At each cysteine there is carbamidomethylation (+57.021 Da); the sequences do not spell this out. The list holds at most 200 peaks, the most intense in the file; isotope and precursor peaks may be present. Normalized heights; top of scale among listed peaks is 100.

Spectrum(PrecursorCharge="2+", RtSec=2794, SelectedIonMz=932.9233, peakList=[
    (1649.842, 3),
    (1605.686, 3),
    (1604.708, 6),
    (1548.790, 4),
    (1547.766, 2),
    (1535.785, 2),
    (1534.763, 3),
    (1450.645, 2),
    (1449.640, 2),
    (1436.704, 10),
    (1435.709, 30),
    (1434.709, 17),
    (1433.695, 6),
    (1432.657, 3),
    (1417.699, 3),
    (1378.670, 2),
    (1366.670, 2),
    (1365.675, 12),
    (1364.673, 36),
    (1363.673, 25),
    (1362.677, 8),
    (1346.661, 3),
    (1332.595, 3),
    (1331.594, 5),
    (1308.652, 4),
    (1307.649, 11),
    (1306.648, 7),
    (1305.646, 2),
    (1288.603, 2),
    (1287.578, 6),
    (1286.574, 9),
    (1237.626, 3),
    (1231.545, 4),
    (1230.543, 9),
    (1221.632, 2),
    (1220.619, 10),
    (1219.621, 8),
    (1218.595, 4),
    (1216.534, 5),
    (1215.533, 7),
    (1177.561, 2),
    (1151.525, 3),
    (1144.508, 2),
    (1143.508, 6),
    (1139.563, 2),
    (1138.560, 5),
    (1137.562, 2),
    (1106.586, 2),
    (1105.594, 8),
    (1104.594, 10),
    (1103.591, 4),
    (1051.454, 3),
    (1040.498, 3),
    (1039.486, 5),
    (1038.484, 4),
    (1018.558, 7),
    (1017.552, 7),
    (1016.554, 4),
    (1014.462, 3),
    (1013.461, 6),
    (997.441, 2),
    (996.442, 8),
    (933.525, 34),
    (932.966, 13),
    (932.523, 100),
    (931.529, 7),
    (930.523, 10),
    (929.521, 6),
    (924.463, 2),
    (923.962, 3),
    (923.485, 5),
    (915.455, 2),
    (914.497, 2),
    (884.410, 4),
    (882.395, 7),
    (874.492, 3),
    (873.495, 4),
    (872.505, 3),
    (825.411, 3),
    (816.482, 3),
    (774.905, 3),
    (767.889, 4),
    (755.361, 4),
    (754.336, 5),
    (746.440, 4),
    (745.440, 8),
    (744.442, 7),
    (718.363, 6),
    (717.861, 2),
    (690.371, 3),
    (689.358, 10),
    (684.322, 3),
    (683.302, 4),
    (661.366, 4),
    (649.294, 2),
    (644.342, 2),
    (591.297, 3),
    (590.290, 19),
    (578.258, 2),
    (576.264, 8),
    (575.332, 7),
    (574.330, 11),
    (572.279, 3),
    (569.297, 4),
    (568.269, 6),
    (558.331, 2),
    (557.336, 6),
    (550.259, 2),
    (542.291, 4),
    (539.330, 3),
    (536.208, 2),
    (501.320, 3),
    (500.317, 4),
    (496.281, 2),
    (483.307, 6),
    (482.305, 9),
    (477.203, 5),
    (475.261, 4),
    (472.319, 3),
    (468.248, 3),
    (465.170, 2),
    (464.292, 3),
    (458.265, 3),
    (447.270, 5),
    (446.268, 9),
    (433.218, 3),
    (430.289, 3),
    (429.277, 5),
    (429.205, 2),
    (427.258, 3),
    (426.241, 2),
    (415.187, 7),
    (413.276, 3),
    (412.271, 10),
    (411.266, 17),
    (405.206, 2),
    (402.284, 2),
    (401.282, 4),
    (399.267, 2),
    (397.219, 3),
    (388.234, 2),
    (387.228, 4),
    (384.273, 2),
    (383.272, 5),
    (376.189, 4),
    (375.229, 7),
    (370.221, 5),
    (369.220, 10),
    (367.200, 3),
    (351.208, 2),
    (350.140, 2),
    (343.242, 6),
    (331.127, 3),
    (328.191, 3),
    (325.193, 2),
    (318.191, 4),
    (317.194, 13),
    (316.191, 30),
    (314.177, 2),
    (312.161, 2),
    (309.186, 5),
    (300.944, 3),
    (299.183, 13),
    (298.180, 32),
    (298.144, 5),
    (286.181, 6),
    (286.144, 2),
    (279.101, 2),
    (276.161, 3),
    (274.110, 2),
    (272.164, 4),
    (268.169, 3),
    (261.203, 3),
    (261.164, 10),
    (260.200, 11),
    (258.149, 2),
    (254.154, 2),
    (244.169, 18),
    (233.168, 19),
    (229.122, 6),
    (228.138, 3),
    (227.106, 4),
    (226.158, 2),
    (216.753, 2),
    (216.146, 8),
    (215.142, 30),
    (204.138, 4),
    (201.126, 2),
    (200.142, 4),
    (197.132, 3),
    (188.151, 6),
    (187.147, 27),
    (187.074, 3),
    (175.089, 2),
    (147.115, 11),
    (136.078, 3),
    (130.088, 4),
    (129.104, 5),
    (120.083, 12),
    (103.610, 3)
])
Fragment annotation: y1+ +K at 147.115 | y2+ +E at 276.161 | y3+ +E at 405.206 | y4+ +Y at 568.269 | y5+ +D at 683.302 | y6+ +A at 754.336 | y8+ +GA at 882.395 | y9+ +N at 996.442 | y10+ +F at 1143.508 | y11+ +S at 1230.543 | y12+ +T at 1331.594 | y15+ +GDT at 1604.708 | b2+ +FL at 261.164 | b4+ +GD at 433.218 | y1-H2O+ at 129.104 | y1-NH3+ at 130.088 | y2-H2O+ at 258.149 | y4-H2O+ at 550.259 | a2+ at 233.168 | imm F at 120.083 | imm Y at 136.078 | y9+ iso1 at 997.441 | y10+ iso1 at 1144.508 | y11+ iso1 at 1231.545 | y12+ iso1 at 1332.595
Plausible peptides: {"FLGDTTSFNGAADYEEK": "very likely"}
Chemical formula: C82H117N19O31
Calculated monoisotopic mass: 1863.8163 Da
Error: +8.4 ppm
Matched intensity: 11%
Cleavages seen: 13 of 16
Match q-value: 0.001
Protein match: Glycine--tRNA ligase beta subunit (glyS, A0A7Z8G3R4)
Residues: 189-205
Measured neutral mass: 1863.832 Da
Stretches of unproven order: F1-L2, G3-D4, G10-A11
Likely interfering peptide: TLTIAGSDSSGGAGIQADLK, 2+, precursor 931.49. Ions: b2+ at 215.142 | y2+ at 260.200 | b3+ at 316.191 | y3+ at 375.229 | b4+ at 429.277 | y4+ at 446.268 | b5+ at 500.317 | b6+ at 557.336 | y5+ at 574.330 | y10+ at 929.521 | y11+ at 1016.554 | y12+ at 1103.591 | y14+ at 1305.646 | y15+ at 1362.677

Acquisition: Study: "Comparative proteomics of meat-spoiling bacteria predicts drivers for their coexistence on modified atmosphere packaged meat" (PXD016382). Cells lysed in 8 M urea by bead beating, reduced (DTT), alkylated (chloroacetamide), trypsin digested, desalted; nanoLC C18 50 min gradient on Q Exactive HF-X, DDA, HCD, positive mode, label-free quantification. The sample: material: bacterial cells; medium: meat simulation medium; time: exponential growth phase. The sample was digested using trypsin. Instrument and fragmentation method: Q Exactive HF-X, HCD.